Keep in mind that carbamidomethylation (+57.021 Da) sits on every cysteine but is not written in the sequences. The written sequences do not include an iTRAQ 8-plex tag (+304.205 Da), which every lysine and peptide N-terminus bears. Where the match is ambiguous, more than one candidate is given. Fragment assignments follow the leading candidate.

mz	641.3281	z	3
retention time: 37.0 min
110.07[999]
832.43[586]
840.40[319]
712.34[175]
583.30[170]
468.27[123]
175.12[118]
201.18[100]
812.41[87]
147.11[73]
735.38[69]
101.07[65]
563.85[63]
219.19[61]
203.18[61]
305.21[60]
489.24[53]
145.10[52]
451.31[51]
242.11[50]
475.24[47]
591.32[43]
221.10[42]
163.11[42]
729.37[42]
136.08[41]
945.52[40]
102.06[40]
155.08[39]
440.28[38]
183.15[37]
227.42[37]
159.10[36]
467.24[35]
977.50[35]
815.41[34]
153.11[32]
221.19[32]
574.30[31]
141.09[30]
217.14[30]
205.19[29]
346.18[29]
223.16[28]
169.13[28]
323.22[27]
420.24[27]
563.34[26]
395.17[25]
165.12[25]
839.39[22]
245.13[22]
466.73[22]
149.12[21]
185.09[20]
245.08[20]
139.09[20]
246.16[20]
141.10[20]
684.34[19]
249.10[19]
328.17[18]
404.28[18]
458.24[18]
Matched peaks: {"101.07": "imm(Q)", "102.06": "imm(E)", "110.07": "imm(H)", "136.08": "imm(Y)", "155.08": "internal-PG", "175.12": "y1", "185.09": "internal-SP", "217.14": "internal-PF-CO", "242.11": "internal-PGS", "245.08": "internal-N(deam)E", "245.13": "internal-PF", "246.16": "y2", "305.21": "cleaved tag", "328.17": "internal-PFT-H2O", "346.18": "internal-PFT", "395.17": "internal-EQH", "440.28": "a1", "468.27": "b1", "489.24": "b5^2+", "574.30": "y5-NH3", "583.30": "b2", "591.32": "y5", "684.34": "a3", "712.34": "b3", "735.38": "y7", "812.41": "a4", "815.41": "y8-NH3", "832.43": "y8", "840.40": "b4", "945.52": "y9"}
Proposed peptide: YN(deam)EQHIPGSPFTAR (near certain, 99%)
PTMs: deamidation on N2; Chemical formula: C79[13C]7H128N23[15N]O26; Share of listed intensity explained: 73%; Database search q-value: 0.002; Protein match: Filamin A (FLNA, A0A452E7C9); Position in protein: 1938-1951; Organism: Capra hircus; Neutral mass: 1920.962 Da

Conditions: The sample was taken from Capra hircus. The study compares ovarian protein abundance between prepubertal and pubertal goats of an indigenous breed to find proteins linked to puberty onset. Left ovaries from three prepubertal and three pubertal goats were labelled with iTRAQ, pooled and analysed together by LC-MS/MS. The sample: strain: Anhui white goat; material: ovary; itraq mix: prepubertal and pubertal ovaries. Proteins were digested with trypsin. The data come from Q Exactive HF.